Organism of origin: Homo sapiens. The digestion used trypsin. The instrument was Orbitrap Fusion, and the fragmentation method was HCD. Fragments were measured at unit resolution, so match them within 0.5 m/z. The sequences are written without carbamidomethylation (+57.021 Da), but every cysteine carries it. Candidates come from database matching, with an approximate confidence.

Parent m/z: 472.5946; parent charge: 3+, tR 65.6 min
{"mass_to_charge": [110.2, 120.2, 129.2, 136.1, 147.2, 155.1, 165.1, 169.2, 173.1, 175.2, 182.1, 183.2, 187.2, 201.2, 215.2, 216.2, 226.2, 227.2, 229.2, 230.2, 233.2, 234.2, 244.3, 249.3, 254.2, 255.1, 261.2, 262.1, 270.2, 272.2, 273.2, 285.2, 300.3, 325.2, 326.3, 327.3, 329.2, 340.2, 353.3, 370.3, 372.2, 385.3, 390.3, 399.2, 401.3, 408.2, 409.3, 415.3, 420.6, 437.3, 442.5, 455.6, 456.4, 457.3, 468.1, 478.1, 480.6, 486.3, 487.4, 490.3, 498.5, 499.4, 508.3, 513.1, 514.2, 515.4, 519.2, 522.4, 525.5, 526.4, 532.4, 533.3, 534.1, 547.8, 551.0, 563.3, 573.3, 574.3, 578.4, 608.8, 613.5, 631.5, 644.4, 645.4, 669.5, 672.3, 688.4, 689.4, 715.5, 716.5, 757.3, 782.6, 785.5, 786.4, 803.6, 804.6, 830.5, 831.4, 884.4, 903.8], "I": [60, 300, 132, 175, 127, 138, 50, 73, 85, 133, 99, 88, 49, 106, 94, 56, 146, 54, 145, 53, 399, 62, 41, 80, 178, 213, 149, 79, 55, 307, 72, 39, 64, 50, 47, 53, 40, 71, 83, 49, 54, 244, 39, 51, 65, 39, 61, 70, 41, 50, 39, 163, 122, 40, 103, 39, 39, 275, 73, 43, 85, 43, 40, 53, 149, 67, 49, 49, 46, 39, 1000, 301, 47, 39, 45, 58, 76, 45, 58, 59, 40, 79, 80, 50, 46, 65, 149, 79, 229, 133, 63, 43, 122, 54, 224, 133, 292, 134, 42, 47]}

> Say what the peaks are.
y4 532.4, a2 233.2, y2 272.2, y4 isotope 533.3, immonium F 120.2, a5 486.3, y3 385.3, y7 803.6, y2-H2O 254.2, b2 261.2, y6 688.4, y1 175.2, y7 isotope 804.6, b8 785.5, y6 isotope 689.4, y5 631.5, b3-H2O 340.2, b4 415.3, y11++ 578.4, b9 884.4

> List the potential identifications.
M[Oxidation]IPGVVDGVFLPR
Est. probability: 99%
Close rivals: none close